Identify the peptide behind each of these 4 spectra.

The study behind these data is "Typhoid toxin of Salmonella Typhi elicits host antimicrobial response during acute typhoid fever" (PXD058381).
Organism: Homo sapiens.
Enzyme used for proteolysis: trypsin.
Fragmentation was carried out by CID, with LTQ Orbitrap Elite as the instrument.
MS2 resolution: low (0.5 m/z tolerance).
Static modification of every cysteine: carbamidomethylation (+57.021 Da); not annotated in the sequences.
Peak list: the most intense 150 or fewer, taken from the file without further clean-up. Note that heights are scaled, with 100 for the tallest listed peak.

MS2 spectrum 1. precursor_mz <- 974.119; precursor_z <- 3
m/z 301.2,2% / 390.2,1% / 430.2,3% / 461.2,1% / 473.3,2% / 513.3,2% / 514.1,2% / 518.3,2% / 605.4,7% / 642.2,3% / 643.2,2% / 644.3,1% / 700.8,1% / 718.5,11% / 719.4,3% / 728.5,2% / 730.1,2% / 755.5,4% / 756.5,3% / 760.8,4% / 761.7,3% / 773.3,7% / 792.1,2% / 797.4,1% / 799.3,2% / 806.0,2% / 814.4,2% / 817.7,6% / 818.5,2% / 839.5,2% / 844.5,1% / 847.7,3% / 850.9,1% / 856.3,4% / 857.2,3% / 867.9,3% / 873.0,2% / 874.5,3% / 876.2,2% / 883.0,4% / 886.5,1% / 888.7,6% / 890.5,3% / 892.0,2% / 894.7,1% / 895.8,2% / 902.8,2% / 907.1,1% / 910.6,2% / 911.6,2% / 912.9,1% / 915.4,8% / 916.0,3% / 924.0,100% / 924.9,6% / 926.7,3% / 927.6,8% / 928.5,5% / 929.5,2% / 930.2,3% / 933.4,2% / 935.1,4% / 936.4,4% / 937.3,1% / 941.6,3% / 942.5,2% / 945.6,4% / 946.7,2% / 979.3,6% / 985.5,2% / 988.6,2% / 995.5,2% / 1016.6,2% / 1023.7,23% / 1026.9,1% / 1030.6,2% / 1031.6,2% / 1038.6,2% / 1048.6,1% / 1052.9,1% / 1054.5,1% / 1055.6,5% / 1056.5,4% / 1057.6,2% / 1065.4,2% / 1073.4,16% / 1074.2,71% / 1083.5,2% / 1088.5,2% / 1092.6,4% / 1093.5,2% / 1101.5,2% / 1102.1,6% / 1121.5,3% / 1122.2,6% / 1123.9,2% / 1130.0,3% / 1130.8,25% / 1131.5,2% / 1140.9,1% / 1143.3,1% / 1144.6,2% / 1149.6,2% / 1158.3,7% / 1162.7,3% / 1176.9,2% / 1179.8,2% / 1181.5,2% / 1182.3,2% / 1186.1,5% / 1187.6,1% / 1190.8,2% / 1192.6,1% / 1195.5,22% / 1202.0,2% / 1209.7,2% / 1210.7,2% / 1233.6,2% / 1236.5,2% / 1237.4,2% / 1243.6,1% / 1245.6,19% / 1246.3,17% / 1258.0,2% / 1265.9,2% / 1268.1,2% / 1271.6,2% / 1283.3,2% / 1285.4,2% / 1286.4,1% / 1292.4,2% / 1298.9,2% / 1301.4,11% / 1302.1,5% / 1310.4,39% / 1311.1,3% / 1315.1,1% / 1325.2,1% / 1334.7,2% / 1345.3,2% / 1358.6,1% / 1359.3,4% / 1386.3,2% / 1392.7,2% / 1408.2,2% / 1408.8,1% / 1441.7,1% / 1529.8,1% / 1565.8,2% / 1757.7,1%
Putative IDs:
  NWETEITAQPDGGKTENCAVLSGAAN(deam)GK with an M+1 precursor, highly likely
Modified residues: deamidation on N26
Marked peaks: b(3) at 430.2; y(7) at 605.4; y(8) at 718.5; y(8) M+1 at 719.4; y(9) at 817.7; b(7) at 874.5; y(10) at 888.7; y(19)^2+ at 924.0; b(8) at 945.6; b(8) M+1 at 946.7; y(21)^2+ at 1023.7; y(11)-18 at 1030.6; y(11)-18 M+1 at 1031.6; b(9)-18 at 1055.6; b(9) at 1073.4; y(22)^2+ at 1074.2; y(23)^2+ at 1130.8; b(21)^2+ at 1158.3; y(12) at 1162.7; y(24)^2+ at 1195.5; y(25)^2+ at 1245.6; b(24)^2+ at 1265.9; b(25)^2+ or y(26)-18^2+ at 1301.4; y(26)^2+ at 1310.4; y(14) at 1392.7

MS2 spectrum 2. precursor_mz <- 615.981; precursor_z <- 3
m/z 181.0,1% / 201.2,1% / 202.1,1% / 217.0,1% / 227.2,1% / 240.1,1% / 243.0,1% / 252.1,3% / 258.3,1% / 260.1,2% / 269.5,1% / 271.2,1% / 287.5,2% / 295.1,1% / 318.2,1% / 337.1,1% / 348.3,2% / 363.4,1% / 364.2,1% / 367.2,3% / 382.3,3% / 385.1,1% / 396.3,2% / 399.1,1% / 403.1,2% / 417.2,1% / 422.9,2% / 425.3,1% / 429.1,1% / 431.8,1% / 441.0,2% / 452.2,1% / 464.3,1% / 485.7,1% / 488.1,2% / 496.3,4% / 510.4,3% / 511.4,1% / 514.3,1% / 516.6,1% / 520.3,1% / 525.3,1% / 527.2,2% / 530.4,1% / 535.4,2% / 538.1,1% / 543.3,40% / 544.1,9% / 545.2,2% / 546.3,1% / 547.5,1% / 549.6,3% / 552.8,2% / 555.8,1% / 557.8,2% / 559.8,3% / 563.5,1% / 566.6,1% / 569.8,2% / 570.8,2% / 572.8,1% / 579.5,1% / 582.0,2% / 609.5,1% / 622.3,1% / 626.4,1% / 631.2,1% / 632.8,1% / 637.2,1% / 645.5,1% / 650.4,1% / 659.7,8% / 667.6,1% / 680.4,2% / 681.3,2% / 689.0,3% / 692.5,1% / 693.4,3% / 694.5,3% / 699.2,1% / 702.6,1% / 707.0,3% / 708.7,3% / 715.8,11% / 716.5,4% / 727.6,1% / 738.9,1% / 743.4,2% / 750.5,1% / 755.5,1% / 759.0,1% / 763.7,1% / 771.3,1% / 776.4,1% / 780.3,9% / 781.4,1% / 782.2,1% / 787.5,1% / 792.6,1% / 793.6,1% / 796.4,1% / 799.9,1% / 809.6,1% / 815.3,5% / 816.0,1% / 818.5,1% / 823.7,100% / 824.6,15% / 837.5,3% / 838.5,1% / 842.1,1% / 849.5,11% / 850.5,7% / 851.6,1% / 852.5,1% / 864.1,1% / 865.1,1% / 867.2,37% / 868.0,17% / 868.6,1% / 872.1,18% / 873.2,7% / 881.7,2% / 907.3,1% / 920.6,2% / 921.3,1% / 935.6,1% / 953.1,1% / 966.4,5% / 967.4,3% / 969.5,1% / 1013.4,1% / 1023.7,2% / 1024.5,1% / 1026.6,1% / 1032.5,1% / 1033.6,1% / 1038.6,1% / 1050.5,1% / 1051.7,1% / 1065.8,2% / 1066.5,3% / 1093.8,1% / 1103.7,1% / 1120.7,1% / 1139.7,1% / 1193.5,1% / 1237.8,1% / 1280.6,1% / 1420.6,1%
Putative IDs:
  LSSELNHVQ(deam)EVLEGYK, highly likely
Modified residues: deamidation on Q9
Marked peaks: y(3) at 367.2; b(8)^2+ at 441.0; y(4) at 496.3; y(14)-18^3+ at 543.3; y(12)^2+ at 715.8; y(13)^2+ at 780.3; y(14)^2+ at 823.7; y(7) at 837.5; y(7) M+1 at 838.5; y(15)^2+ at 867.2; y(8) at 966.4; y(8) M+1 at 967.4

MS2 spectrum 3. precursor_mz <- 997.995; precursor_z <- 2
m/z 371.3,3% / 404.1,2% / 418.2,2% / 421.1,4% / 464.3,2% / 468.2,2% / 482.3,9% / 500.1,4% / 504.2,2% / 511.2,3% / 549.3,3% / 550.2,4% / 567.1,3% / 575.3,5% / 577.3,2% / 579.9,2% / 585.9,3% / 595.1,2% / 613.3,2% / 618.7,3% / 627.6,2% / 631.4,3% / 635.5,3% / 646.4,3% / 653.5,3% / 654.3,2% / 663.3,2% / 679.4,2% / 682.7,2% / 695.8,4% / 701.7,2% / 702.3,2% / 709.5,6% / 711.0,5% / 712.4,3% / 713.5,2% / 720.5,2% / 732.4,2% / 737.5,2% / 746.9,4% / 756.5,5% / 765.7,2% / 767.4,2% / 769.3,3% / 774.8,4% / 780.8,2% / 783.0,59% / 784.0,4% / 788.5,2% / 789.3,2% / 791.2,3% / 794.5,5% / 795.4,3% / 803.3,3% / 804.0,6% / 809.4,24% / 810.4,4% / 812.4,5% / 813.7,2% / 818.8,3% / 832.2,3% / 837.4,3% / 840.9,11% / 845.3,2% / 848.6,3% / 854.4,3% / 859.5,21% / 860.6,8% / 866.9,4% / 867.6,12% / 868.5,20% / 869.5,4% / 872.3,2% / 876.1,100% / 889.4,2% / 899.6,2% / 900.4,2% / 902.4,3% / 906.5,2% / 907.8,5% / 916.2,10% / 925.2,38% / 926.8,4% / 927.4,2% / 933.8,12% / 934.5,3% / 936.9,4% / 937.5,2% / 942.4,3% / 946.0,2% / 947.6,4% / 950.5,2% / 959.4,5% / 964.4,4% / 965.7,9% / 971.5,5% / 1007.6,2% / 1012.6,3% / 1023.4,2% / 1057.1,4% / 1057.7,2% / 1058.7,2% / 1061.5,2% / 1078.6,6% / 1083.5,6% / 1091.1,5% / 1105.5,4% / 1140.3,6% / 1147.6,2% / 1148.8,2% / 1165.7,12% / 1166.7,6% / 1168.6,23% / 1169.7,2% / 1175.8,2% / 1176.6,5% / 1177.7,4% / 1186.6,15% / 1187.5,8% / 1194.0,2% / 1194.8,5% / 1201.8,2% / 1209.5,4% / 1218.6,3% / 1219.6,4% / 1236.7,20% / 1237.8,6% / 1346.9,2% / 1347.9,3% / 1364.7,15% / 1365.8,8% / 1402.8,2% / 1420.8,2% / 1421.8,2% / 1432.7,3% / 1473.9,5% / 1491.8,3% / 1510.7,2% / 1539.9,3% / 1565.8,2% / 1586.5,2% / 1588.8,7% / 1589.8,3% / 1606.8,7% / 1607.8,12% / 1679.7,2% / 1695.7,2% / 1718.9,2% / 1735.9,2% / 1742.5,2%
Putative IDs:
  EN(deam)ADSLQASLRPHADELK, highly likely
Modified residues: deamidation on N2
Marked peaks: y(3)-18 at 371.3; b(5)-18 at 500.1; y(4) at 504.2; y(5) at 575.3; b(6) at 631.4; y(6) at 712.4; y(14)^2+ at 783.0; y(7) at 809.4; y(7) M+1 at 810.4; b(8)-18 at 812.4; y(15)^2+ at 840.9; b(16)-18^2+ at 859.5; b(16)^2+ at 868.5; y(16)^2+ at 876.1; b(17)-18^2+ at 916.2; b(17)^2+ at 925.2; y(17)^2+ at 933.8; y(8)-18 at 947.6; y(8) at 965.7; b(10)-18 at 1012.6; y(9) at 1078.6; y(10) at 1165.7; y(10) M+1 at 1166.7; b(11)-18 at 1168.6; b(11)-18 M+1 at 1169.7; b(11) at 1186.6; b(11) M+1 at 1187.5; y(11) at 1236.7; y(11) M+1 at 1237.8; y(12)-18 at 1346.9; y(12) at 1364.7; y(12) M+1 at 1365.8; b(13)-18 at 1402.8; b(14) at 1491.8; b(15)-18 at 1588.8; b(15) at 1606.8; b(16)-17 at 1718.9; b(16) at 1735.9

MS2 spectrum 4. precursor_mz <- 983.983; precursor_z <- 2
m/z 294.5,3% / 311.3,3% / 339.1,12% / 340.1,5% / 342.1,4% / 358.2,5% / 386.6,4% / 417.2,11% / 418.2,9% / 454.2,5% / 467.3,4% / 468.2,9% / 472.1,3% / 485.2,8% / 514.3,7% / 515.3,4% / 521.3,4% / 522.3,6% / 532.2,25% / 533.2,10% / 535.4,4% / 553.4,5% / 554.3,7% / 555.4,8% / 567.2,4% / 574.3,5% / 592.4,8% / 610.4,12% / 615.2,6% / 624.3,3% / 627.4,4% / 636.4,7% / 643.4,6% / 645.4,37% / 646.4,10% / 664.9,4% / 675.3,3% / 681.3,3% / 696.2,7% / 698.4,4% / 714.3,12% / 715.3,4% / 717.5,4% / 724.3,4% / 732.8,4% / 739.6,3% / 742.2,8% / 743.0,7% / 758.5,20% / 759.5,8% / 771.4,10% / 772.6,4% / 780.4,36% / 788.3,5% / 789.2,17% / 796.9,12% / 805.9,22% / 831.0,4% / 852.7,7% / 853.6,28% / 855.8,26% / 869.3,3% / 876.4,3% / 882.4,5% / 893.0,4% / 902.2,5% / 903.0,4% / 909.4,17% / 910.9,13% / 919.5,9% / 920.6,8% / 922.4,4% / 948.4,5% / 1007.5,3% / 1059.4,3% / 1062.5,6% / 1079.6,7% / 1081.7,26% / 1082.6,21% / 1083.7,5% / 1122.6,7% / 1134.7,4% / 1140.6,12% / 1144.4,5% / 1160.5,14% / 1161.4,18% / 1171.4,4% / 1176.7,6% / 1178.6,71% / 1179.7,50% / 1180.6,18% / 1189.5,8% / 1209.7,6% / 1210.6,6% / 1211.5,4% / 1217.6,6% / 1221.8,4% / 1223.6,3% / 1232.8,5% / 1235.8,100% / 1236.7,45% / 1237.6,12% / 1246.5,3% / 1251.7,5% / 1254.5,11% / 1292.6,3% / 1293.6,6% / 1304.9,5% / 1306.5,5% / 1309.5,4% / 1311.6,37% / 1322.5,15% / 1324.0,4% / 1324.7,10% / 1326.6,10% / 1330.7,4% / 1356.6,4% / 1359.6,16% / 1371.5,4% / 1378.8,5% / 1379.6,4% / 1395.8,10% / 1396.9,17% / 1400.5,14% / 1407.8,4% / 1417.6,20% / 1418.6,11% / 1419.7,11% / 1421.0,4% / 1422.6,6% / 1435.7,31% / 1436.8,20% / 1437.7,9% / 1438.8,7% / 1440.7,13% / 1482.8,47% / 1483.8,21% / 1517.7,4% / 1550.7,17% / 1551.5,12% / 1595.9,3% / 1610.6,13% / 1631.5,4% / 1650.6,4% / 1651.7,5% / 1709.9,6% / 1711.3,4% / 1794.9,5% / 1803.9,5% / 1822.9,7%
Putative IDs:
  EQVQSCGPPPELLN(deam)GNVK, highly likely
Modified residues: deamidation on N14
Marked peaks: b(3)-18 at 339.1; y(4) at 417.2; b(4)-18 at 467.3; b(4)-17 at 468.2; b(4) at 485.2; y(5)-18 at 514.3; y(5) at 532.2; y(5) M+1 at 533.2; b(5)-18 at 554.3; b(5)-17 at 555.4; y(6)-18 at 627.4; y(6) at 645.4; y(6) M+1 at 646.4; y(13)^2+ at 698.4; b(6)-18 at 714.3; y(7) at 758.5; y(7) M+1 at 759.5; b(7)-18 at 771.4; y(15)-18^2+ at 796.9; y(15)^2+ at 805.9; y(16)^2+ at 855.8; b(8)-17 at 869.3; y(17)^2+ at 919.5; b(10)-18 at 1062.5; y(10) at 1081.7; y(10) M+1 at 1082.6; y(11) at 1178.6; y(11) M+1 at 1179.7; y(12)-18 at 1217.6; y(12) at 1235.8; y(12) M+1 at 1236.7; b(12) at 1322.5; y(13)-17 at 1378.8; y(13)-17 M+1 at 1379.6; y(13) at 1395.8; b(13)-18 at 1417.6; b(13) at 1435.7; b(13) M+1 at 1436.8; y(14) at 1482.8; y(14) M+1 at 1483.8; b(14) at 1550.7; y(16) at 1709.9; b(17)-17 at 1803.9